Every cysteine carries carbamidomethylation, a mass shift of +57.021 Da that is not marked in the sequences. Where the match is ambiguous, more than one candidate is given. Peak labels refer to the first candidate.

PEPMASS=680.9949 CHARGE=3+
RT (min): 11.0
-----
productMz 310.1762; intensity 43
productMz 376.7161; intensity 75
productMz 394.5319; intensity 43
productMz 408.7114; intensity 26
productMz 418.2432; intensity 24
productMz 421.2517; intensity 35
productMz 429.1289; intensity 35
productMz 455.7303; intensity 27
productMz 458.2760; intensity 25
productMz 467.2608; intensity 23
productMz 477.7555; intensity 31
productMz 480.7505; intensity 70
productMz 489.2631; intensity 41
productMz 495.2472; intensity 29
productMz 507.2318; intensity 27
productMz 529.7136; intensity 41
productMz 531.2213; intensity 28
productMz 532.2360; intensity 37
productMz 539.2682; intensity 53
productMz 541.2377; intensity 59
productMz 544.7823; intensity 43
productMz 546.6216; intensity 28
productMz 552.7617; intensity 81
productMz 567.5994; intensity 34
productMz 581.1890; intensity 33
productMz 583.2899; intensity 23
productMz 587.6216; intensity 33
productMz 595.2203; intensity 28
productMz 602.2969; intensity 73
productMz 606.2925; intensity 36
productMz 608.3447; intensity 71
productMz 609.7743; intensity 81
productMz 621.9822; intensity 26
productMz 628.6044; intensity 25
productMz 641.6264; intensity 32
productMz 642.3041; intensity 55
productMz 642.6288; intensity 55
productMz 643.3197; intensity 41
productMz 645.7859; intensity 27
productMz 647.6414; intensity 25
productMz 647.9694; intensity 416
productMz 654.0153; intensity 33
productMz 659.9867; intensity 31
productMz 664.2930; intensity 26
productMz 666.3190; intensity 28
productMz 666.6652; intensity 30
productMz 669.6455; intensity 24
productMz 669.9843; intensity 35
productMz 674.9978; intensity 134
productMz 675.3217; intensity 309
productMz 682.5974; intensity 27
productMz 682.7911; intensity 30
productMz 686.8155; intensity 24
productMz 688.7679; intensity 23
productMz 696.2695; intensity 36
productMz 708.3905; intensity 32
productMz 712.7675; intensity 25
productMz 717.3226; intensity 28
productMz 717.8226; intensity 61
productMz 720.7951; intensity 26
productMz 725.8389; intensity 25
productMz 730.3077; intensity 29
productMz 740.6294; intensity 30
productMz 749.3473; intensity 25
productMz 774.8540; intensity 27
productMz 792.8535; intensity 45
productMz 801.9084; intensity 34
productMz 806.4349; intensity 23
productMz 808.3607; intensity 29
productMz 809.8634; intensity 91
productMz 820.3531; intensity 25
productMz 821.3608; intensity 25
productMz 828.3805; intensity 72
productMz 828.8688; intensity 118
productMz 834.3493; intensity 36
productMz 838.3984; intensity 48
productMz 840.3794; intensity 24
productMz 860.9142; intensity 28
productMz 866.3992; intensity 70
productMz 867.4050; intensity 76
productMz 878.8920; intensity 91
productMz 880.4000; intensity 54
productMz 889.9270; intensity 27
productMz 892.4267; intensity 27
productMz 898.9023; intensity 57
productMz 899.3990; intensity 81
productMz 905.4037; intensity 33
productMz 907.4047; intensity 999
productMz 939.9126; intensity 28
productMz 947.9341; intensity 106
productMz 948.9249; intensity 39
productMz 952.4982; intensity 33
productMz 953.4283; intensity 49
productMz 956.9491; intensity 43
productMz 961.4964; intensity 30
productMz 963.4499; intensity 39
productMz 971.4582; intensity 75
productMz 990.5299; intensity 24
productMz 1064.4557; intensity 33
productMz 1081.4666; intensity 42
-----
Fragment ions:
310.1762	y2 +YK
608.3447	y5 +NAL
838.3984	y7 +DD
953.4283	y8 +N[Deamidated]
1081.4666	y9 +Q
541.2377	y9++
609.7743	y10++ +H
749.3473	y13++ +HAA
792.8535	y14++ +S
828.3805	y15++ +A
878.8920	y16++ +T
907.4047	y17++ +G
971.4582	y18++ +K
647.9694	y18+++
480.7505	b10++
544.7823	b11++ +Q
602.2969	b12++ +N[Deamidated]
717.3226	b14++ +DD
809.8634	b16++ +NA
866.3992	b17++ +L
947.9341	b18++ +Y
821.3608	y7-NH3
1064.4557	y9-NH3
532.2360	y9-H2O++
898.9023	y17-NH3++
674.9978	precursor-H2O+++
675.3217	precursor-NH3+++
899.3990	y17-NH3++ isotope
What it could be:
1. VKGTASHAAHQN[Deamidated]DDNALYK (99%)
Chemical formula: C86H133N27O31 | Calculated monoisotopic mass: 2039.9661 Da | Error: -1.6 ppm | Share of listed intensity explained: 57% | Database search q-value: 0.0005

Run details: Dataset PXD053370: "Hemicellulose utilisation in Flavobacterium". The analysed material came from Flavobacterium sp. F52. Sample conditions: strain: DSM2064 (UW101); material: whole cells; medium: minimal A medium with xyloglucan. The proteins underwent trypsin digestion. Note that the instrument was Orbitrap Fusion.